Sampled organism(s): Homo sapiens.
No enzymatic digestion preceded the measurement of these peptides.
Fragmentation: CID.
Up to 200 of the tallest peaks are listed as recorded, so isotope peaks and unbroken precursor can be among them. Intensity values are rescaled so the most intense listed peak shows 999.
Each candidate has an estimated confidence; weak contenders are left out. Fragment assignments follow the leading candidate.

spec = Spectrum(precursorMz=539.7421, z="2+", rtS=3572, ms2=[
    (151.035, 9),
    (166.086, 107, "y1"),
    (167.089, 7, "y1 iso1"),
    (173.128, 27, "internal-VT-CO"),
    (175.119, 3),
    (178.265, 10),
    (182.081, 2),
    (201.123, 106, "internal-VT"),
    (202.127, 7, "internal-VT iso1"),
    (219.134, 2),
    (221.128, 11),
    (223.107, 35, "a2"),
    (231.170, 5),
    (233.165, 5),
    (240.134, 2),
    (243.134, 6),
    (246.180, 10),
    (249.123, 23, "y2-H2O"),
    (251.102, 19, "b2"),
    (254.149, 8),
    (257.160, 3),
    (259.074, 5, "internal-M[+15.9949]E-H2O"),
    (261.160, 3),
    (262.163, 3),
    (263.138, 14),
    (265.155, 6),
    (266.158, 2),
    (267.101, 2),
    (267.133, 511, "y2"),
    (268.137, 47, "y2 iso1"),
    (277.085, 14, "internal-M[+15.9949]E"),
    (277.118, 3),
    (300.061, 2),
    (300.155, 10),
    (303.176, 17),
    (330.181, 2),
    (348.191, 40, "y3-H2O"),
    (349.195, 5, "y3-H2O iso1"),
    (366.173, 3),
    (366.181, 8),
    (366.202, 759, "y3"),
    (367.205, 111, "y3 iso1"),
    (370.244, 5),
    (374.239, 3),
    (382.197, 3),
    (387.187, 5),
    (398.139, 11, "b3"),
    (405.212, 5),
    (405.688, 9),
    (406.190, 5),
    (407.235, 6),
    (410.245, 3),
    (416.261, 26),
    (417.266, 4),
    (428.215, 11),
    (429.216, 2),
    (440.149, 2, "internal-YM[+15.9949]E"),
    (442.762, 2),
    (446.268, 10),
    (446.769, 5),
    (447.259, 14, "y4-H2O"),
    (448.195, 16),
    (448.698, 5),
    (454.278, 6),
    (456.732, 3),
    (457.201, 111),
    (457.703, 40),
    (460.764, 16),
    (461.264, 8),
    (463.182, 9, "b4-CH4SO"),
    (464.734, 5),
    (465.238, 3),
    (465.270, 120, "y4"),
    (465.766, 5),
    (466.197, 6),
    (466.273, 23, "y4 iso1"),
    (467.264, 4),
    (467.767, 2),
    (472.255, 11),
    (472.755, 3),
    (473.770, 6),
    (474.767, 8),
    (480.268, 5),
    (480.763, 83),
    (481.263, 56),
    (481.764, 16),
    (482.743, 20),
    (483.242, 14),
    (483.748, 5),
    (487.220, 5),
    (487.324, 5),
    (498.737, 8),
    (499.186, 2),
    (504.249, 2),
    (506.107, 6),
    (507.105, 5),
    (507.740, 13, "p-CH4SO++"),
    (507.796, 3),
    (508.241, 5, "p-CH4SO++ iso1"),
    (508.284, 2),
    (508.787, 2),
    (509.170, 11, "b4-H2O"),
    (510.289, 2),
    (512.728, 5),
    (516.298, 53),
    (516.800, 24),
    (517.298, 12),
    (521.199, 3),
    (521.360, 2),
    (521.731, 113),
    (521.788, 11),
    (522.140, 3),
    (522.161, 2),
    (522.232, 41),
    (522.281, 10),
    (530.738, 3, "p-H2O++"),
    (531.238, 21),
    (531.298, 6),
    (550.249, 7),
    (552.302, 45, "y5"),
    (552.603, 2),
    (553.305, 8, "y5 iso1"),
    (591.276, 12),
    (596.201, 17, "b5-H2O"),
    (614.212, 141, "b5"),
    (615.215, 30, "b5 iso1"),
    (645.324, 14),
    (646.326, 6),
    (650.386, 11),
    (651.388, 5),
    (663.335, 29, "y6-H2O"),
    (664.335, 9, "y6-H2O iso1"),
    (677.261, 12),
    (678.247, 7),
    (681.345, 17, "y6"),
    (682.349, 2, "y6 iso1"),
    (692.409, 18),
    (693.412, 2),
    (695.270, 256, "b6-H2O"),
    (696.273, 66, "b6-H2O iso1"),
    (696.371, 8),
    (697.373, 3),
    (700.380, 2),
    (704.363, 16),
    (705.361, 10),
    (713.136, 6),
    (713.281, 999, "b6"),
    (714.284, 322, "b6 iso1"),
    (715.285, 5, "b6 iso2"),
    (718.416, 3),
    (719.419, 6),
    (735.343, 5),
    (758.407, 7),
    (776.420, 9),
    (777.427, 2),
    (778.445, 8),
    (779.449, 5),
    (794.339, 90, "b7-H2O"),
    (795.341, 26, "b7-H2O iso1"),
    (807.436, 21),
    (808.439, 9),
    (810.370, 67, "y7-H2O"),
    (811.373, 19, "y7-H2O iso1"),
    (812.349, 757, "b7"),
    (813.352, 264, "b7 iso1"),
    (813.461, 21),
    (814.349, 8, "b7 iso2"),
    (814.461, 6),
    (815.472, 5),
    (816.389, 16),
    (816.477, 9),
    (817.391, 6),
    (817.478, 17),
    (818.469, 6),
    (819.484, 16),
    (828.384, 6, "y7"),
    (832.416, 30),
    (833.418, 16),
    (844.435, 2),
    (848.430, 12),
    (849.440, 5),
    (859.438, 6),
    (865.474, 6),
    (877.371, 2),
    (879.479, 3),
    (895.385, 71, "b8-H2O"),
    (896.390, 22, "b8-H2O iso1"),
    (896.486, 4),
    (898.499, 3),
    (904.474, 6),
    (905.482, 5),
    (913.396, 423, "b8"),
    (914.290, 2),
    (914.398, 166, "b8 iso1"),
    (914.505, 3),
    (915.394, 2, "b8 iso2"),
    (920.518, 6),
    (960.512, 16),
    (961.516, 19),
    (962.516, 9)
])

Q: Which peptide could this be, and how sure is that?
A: SYM[+15.9949]ESVVTF (very high)

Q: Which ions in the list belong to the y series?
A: y1, y2, y3, y4, y5, y6 and y7.

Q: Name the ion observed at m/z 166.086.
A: For m/z 166.086, the assignment is y1: the last residue (F), charge 1+.

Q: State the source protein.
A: BCAS3 microtubule associated cell migration factor (BCAS3, Q9H6U6), residues 31 to 39.

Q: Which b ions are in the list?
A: b2, b3, b5, b6, b7 and b8.